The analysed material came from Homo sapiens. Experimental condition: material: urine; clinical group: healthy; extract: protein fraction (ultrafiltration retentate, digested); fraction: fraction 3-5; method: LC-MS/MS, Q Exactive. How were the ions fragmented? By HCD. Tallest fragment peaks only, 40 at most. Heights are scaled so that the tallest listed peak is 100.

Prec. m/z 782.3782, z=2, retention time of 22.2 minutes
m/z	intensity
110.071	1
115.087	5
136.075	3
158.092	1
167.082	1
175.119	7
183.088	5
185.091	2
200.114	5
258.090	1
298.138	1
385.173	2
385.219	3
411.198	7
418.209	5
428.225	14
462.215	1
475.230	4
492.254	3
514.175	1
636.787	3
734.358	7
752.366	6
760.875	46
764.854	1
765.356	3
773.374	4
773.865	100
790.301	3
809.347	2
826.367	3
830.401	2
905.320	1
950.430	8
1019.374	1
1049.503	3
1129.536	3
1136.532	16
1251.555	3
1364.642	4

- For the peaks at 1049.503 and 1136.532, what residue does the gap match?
  The interval measures 87.029 and matches serine (S), residue mass 87.032.

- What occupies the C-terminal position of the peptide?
  The residue is arginine (R).

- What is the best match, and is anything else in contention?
  [Carbamyl]-RIDSVSEGNAGPYR
Probability correct: 99%

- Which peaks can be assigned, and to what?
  [(136.075, "imm Y"), (158.092, "y(1)-NH3"), (175.119, "y(1)"), (200.114, "b(1)"), (411.198, "b(3)-NH3"), (418.209, "y(3)-NH3"), (428.225, "b(3)"), (475.230, "y(4)-NH3"), (492.254, "y(4)"), (734.358, "y(7)"), (773.374, "parent-H2O^2"), (773.865, "parent-NH3^2"), (830.401, "b(7)"), (950.430, "y(9)"), (1049.503, "y(10)"), (1136.532, "y(11)"), (1251.555, "y(12)"), (1364.642, "y(13)")]

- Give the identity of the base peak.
  The peak at m/z 773.865 belongs to parent-NH3^2, i.e. the whole peptide after loss of ammonia.